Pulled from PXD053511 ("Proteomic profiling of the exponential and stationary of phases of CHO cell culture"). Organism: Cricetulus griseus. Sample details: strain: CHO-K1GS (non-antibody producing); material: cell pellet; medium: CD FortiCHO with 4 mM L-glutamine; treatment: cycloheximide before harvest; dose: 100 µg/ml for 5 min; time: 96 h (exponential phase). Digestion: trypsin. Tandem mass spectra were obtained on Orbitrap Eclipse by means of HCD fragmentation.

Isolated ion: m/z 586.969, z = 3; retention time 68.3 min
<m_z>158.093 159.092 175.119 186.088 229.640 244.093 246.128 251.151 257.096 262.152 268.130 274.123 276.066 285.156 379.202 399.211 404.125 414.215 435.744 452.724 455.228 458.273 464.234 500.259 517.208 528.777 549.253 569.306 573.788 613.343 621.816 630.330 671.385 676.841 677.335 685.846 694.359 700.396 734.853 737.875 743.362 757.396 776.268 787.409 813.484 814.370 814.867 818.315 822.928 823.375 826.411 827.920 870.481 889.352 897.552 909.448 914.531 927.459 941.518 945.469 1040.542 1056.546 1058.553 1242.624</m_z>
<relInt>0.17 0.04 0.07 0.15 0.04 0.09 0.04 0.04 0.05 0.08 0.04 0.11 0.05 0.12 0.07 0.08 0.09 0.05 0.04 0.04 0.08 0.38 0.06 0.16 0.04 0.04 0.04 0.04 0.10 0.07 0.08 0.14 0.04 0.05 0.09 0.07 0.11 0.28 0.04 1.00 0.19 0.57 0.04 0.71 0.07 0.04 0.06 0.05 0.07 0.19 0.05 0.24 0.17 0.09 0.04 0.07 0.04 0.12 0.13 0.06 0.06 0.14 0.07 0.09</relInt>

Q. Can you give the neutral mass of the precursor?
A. First m/z − 1.00728, then × 3: 1757.885 Da.

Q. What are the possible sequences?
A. NAVSQLLESEGWNRR
How sure: confident, 99%

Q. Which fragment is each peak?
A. a2 (158.09) | Imm-W (159.09) | y1 (175.12) | b2 (186.09) | b3-NH3 (268.13) | b3 (285.16) | y7²⁺ (452.72) | y9²⁺ (573.79) | y10-NH3²⁺ (621.82) | y10²⁺ (630.33) | y11-NH3²⁺ (685.85) | y11²⁺ (694.36) | y12²⁺ (737.88) | y13²⁺ (787.41) | y14²⁺ (822.93) | y10-NH3 (1242.62)
Apparently also in the isolation window: IC(+57.02)DQWDALGSLTHSR (3+, m/z 586.95): y2 (262.15) | b2 (274.12) | y3 (399.21) | y4 (500.26) | b4 (517.21) | y5 (613.34) | y7 (757.40) | b6 (818.32) | y8 (870.48) | b7 (889.35) | y9 (941.52) | y10 (1056.55)